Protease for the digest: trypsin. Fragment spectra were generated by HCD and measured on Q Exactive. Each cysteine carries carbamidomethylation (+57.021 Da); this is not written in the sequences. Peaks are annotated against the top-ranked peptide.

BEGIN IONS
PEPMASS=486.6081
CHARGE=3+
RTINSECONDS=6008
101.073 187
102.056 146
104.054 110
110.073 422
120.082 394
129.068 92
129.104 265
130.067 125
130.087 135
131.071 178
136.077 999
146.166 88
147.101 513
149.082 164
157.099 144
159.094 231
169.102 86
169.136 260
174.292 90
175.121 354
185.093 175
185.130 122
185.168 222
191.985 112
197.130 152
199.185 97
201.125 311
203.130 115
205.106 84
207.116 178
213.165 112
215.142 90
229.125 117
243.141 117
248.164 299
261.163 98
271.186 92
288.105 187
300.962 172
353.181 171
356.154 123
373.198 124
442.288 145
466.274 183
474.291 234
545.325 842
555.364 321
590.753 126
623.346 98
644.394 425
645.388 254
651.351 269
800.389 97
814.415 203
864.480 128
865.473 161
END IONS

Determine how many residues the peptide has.
13 residues in total.

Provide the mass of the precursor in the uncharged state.
That works out to 1456.802 Da: (m/z − 1.00728) × 3.

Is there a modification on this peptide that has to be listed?
No modification to report.

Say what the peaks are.
175.121 -> y1 | 474.291 -> y3 | 545.325 -> y4 | 644.394 -> y5 | 864.480 -> y7 | 185.093 -> b2 | 466.274 -> b5 | 651.351 -> b7 | 814.415 -> b8 | 157.099 -> a2 | 101.073 -> imm Q | 136.077 -> imm Y | 159.094 -> imm W

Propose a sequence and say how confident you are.
SPPALQGYVAWLR
Est. probability: 0.99
Lower-ranked matches: -